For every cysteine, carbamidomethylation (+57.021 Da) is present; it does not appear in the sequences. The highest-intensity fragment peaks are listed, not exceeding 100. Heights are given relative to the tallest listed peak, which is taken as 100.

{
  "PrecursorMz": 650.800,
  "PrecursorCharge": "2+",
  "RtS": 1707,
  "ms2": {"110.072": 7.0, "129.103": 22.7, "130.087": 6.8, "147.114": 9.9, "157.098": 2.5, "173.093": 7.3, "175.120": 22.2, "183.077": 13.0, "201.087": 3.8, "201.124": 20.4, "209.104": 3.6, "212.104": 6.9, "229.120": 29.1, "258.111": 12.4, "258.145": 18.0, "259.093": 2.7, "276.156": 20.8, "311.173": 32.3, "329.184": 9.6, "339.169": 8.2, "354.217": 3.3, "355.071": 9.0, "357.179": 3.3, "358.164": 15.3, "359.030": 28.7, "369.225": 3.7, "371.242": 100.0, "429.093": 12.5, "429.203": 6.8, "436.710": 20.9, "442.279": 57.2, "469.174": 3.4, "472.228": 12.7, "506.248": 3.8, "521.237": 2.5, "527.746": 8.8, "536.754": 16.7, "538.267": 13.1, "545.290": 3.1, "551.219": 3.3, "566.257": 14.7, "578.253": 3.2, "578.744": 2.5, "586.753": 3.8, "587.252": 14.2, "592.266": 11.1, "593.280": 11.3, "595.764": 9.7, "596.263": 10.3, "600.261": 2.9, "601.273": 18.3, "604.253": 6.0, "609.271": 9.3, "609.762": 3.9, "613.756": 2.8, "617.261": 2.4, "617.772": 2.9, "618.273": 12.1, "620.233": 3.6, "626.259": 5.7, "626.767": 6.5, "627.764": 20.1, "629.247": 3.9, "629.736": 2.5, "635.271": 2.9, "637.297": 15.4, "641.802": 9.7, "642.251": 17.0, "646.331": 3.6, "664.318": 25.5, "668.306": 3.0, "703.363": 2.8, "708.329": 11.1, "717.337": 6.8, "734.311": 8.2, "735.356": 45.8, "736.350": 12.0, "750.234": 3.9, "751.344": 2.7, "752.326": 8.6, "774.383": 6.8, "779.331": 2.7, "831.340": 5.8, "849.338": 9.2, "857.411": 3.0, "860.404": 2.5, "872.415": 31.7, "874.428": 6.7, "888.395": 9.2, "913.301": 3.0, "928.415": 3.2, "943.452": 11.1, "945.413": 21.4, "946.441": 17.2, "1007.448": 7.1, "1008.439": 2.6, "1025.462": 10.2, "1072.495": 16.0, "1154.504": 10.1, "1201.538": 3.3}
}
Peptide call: VEEAHAASTEEK
Probability: 0.90
Not ruled out: none close
Molecular formula: C53H85N15O23
Share of listed intensity explained: 46%
Bond coverage: 10 of 11
From protein: m7GpppX diphosphatase (DCPS, Q96C86)
Position in protein: 17-28
Measured neutral mass: 1299.585 Da
Stretches of unproven order: T9-E10
Peak annotations: {"y1": 147.11, "y2": 276.16, "y4": 506.25, "y5": 593.28, "y6": 664.32, "y7": 735.36, "y8": 872.42, "y8^2": 436.71, "y9": 943.45, "y9^2": 472.23, "y10": 1072.50, "y10^2": 536.75, "y11": 1201.54, "y11^2": 601.27, "b2": 229.12, "b3": 358.16, "b4": 429.20, "b5": 566.26, "b6": 637.30, "b7": 708.33, "b10": 1025.46, "b11": 1154.50, "y1-H2O": 129.10, "y1-NH3": 130.09, "y2-H2O": 258.15, "y10-H2O^2": 527.75, "y11-H2O^2": 592.27, "b10-H2O": 1007.45, "a2": 201.12, "a5": 538.27, "precursor-H2O^2": 641.80, "EA-CO internal": 173.09, "EA-H2O internal": 183.08, "EA internal": 201.09, "AH internal": 209.10, "EE internal": 259.09, "Imm-H": 110.07}

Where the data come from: The sample was taken from Homo sapiens. Which fragmentation method? HCD.